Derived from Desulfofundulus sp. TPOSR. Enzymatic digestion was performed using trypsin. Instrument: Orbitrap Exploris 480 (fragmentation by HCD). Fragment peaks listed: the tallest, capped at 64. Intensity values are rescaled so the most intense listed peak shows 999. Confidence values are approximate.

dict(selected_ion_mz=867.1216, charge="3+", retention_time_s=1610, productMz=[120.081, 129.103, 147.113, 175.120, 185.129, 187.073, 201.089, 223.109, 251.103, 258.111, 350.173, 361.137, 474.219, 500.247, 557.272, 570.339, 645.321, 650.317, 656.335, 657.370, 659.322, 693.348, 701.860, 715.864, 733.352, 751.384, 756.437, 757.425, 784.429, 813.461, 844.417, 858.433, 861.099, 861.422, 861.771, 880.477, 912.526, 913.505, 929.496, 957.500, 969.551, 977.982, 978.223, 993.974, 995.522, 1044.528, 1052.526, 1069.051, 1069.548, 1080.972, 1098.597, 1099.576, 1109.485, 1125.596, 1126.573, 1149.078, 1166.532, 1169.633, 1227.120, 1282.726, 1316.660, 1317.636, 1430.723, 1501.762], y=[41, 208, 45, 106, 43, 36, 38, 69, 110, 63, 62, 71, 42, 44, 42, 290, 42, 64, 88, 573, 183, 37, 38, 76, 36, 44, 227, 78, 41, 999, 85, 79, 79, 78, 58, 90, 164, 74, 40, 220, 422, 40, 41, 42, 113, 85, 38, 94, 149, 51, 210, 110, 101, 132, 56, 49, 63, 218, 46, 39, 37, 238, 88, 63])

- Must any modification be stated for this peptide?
  Yes. Modification entry: deamidation on N4.

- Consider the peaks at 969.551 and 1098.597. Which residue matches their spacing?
  For a gap of 129.046, the match is glutamate (E), with residue mass 129.043.

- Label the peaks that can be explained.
  175.120 -> y1; 185.129 -> internal IA; 187.073 -> internal GE; 201.089 -> internal AE; 258.111 -> internal AEG; 361.137 -> internal SSGE; 500.247 -> b4; 557.272 -> b5; 570.339 -> y5; 650.317 -> b13-H2O++; 656.335 -> b6; 657.370 -> y6; 659.322 -> b13++; 715.864 -> b14++; 751.384 -> b15++; 756.437 -> y7; 813.461 -> y8; 844.417 -> b17++; 858.433 -> b8; 912.526 -> y9; 957.500 -> b9; 969.551 -> y10; 1044.528 -> b10; 1098.597 -> y11; 1169.633 -> y12; 1282.726 -> y13; 1317.636 -> b13; 1430.723 -> b14; 1501.762 -> b15

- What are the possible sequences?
  LDRN[Deamidated]GVTTVSSGEIAEGVGVSPAQVR
Est. probability: 0.95

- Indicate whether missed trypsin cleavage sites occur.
  The peptide has 1, after R3.

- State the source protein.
  Redox-sensing transcriptional repressor Rex (rex, A0A1M6L7M0, Desulfofundulus thermosubterraneus), residues 24 to 49.

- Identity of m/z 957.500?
  m/z 957.500: b9, the first 9 residues (LDRNGVTTV), charge 1+.

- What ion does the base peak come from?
  Assignment for m/z 813.461: y8, i.e. the last 8 residues (GVSPAQVR), charge 1+.